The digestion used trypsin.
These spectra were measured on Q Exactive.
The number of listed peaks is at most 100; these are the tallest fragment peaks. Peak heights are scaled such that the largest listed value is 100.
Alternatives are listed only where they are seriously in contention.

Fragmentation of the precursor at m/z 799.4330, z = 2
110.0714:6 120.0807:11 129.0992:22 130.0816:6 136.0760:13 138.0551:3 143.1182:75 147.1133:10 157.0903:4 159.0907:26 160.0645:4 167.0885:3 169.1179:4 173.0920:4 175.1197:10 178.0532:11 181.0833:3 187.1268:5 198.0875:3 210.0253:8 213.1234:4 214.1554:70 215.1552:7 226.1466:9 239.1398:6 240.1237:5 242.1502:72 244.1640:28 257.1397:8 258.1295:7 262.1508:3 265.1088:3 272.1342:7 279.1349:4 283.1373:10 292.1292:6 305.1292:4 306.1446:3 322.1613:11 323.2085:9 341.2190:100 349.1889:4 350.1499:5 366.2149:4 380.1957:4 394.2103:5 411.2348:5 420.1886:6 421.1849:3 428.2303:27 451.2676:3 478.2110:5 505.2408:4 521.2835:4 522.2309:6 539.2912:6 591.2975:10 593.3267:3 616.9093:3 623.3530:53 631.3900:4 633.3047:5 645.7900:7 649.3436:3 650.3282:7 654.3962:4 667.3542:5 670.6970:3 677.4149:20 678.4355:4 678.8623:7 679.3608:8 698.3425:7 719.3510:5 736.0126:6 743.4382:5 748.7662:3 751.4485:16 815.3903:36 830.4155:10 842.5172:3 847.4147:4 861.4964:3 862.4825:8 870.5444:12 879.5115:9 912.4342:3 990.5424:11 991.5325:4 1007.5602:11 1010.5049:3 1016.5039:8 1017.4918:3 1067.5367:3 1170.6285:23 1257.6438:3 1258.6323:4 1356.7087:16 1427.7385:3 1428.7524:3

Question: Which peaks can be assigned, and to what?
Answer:
- y1, 147.11
- y2, 244.16
- y3, 341.22
- y6, 623.35
- y7, 751.45
- y8, 879.51
- y9, 1007.56
- y12, 1427.74
- b4, 591.30
- b5, 719.35
- b6, 847.41
- b10, 1257.64
- y3-18, 323.21
- y4-18, 451.27
- y8-17, 862.48
- y9-17, 990.54
- a1, 143.12
- internal PGQP, 380.20
- internal QKPG, 411.23
- internal SWF, 421.18
- imm F, 120.08
- imm W, 159.09
- y12 isotope, 1428.75

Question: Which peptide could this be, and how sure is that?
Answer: (cam)-LSWFQQKPGQPPK
Chance of being right: 90%
Alternatives: n/a

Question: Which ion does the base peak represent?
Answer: m/z 341.2190 is labelled y3, which refers to the last 3 residues (PPK), charge 1+.

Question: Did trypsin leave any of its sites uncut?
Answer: None.